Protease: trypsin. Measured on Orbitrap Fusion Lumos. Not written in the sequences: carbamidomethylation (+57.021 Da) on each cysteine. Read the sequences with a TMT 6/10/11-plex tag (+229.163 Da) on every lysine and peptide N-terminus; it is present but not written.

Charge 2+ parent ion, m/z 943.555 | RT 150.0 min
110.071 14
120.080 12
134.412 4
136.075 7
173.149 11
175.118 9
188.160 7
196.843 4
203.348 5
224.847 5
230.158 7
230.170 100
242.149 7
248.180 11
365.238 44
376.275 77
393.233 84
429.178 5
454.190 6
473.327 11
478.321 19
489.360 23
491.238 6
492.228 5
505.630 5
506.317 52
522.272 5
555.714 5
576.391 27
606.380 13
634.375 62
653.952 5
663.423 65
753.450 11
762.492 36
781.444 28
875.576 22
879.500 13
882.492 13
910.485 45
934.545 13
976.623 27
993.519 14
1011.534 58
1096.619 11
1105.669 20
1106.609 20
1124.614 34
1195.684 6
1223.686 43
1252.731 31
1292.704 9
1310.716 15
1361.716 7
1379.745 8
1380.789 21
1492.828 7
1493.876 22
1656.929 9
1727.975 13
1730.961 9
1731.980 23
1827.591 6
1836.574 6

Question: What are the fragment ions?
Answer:
376.28  y1+
489.36  y2+
576.39  y3+
663.42  y4+
762.49  y5+
875.58  y6+
976.62  y7+
1105.67  y8+
1252.73  y9+
1380.79  y10+
1493.88  y11+
393.23  b1+
506.32  b2+
634.38  b3+
781.44  b4+
910.49  b5+
1011.53  b6+
1124.61  b7+
1223.69  b8+
1310.72  b9+
993.52  b6-H2O+
1106.61  b7-H2O+
1292.70  b9-H2O+
1379.75  b10-H2O+
1492.83  b11-H2O+
365.24  a1+
478.32  a2+
606.38  a3+
753.45  a4+
882.49  a5+
1096.62  a7+
1195.68  a8+
934.55  precursor-H2O++
242.15  int IQ
120.08  immonium F
136.08  immonium Y
230.17  whole tag

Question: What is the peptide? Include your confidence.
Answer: YIQFETLVSSIK
Match confidence: 99%
Alternatives: none

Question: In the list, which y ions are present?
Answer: y1, y2, y3, y4, y5, y6, y7, y8, y9, y10 and y11.